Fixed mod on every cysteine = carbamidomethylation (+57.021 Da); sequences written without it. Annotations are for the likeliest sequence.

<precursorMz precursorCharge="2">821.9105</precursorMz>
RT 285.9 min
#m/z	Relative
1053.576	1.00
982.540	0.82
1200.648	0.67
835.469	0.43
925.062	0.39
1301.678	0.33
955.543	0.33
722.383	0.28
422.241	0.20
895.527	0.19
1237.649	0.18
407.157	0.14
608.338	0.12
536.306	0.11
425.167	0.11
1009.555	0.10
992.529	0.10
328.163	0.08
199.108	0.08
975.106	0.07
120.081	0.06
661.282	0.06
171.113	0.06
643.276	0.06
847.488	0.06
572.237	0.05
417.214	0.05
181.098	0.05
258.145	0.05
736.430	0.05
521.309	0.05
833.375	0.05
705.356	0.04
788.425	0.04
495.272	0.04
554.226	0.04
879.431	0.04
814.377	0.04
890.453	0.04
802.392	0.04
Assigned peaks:
y3 +FQK 422.241
y4 +V 521.309
y5 +S 608.338
y6 +N 722.383
y7 +L 835.469
y8 +F 982.540
y9 +A 1053.576
y10 +F 1200.648
y11 +T 1301.678
b6 661.282
y2-NH3 258.145
y6-NH3 705.356
b4-H2O 425.167
b5-H2O 572.237
b6-H2O 643.276
internal-PT-CO 171.113
internal-PT-H2O 181.098
internal-PT 199.108
internal-PTFA 417.214
immonium F 120.081
Rank 1: EDPTFAFLNSVFQK [high, 99%]
Formula: C77H111N17O23; Mass error: +1.6 ppm; Matched intensity: 68%; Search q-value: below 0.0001; Neutral mass: 1641.806 Da; Order not fixed by the main ion series: E1-P3, F12-K14

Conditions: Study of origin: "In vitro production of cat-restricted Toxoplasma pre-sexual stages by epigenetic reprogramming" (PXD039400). Species listed for the study: Homo sapiens and Toxoplasma gondii RH. The sample: strain: RH AP2XII-1 mAID / AP2XI-2 mAID; material: infected human foreskin fibroblast cells; genotype: AP2XII-1 and AP2XI-2 conditional double knockdown (auxin-inducible degron); treatment: indole-3-acetic acid (AP2 depletion); time: 48 h; medium: DMEM with 10% fetal bovine serum. The proteins were cleaved with trypsin. Data acquired on Q Exactive HF.